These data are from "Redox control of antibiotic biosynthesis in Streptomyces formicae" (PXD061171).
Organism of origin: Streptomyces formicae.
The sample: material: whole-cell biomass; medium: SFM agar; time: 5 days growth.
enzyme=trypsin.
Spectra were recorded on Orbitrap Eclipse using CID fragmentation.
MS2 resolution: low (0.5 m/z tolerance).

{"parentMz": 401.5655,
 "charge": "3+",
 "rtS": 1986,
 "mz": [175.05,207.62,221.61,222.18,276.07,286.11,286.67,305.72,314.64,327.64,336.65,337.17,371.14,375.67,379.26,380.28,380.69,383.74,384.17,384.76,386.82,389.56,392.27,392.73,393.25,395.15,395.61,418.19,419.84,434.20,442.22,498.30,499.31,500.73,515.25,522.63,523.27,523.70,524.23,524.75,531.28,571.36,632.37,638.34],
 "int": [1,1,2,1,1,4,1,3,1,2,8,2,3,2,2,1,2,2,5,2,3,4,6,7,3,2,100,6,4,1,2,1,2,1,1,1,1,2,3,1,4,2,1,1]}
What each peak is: 418.19 y4, 531.28 y5, 571.36 b2, 286.11 b2^2+, 336.65 b3^2+, 395.61 p-H2O^3+
Interpretation: [TMTpro]-EHTLATAR
Posterior probability: 90%
Could also be: none close
Elemental formula: C45[13C]7H88N14[15N]2O16
Calculated mass: 1201.6740 Da
Mass error: +0.6 ppm
Share of listed intensity explained: 60%
Bond coverage: 3 of 7
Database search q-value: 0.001
Source protein: Peptidase U32 (KY5_6805c, A0A291QK45)
Observed mass: 1201.675 Da
Order not fixed by the main ion series: E1-H2, A5-R8